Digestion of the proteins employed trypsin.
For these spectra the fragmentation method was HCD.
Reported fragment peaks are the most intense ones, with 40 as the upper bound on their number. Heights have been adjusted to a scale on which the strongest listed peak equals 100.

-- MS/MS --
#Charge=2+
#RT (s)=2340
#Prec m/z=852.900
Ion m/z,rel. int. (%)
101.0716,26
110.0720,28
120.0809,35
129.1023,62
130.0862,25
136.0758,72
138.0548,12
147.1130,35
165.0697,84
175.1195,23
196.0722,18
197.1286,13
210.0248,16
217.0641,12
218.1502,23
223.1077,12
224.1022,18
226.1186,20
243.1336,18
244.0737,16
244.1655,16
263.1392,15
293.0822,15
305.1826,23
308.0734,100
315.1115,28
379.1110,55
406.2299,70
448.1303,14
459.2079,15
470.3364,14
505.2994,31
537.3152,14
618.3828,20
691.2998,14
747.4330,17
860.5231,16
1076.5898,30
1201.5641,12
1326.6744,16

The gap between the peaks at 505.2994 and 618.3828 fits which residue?
Here the gap is 113.0834, a match for leucine or isoleucine (L/I) with its residue mass of 113.0841.

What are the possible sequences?
M[Oxidation]C[Carbamidomethyl]ASYSELELVTSAK
Match probability: 90%

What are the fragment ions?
{"129.1023": "y1-H2O", "130.0862": "y1-NH3", "136.0758": "Imm-Y", "147.1130": "y1", "218.1502": "y2", "243.1336": "int(EL)", "244.0737": "b2-CH4SO", "305.1826": "y3", "308.0734": "b2", "315.1115": "b3-CH4SO", "379.1110": "b3", "406.2299": "y4", "448.1303": "b4-H2O", "459.2079": "int(SELE)", "505.2994": "y5", "618.3828": "y6", "747.4330": "y7", "1076.5898": "y10", "1326.6744": "y12"}

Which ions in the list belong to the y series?
y1, y2, y3, y4, y5, y6, y7, y10 and y12.

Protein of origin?
Dipeptidase 2 (DPEP2, Q9H4A9), residues 159 to 173.

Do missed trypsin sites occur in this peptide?
Zero missed sites.